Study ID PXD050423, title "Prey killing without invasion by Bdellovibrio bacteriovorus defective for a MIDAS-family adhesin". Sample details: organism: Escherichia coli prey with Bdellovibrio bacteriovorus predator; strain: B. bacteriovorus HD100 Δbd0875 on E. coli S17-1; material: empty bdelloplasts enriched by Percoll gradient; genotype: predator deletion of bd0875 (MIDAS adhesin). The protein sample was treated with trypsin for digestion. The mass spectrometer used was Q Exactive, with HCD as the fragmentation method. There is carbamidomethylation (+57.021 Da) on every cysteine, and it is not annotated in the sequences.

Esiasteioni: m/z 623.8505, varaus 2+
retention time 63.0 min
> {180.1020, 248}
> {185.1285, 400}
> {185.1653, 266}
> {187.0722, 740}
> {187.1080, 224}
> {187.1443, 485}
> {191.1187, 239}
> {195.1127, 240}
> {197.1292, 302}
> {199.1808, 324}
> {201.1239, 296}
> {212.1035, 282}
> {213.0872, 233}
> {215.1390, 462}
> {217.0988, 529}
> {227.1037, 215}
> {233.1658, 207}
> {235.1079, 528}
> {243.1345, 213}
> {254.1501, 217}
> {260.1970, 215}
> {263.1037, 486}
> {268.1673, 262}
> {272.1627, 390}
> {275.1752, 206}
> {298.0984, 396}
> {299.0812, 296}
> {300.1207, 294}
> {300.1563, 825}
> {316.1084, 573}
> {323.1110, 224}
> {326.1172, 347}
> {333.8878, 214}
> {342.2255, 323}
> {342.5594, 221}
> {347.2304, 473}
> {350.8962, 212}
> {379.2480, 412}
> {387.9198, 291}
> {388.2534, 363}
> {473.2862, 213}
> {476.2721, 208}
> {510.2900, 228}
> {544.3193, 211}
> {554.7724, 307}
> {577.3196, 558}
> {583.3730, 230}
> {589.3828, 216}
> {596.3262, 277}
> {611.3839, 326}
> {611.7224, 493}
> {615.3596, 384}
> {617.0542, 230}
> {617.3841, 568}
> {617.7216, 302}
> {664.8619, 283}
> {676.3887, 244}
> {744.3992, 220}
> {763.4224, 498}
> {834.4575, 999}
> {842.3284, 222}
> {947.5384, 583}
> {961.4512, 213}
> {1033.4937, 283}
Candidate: DAIIASVTESLK
Est. probability: 99%
Molecular formula: C54H95N13O20; Mass error: +3.9 ppm; Precursor neutral mass: 1245.686 Da; Peptide ends: one end was not made by the enzyme
Annotated peaks: 260.1970: y2, 347.2304: y3, 476.2721: y4, 577.3196: y5, 676.3887: y6, 763.4224: y7, 834.4575: y8, 947.5384: y9, 187.0722: b2, 300.1563: b3, 272.1627: a3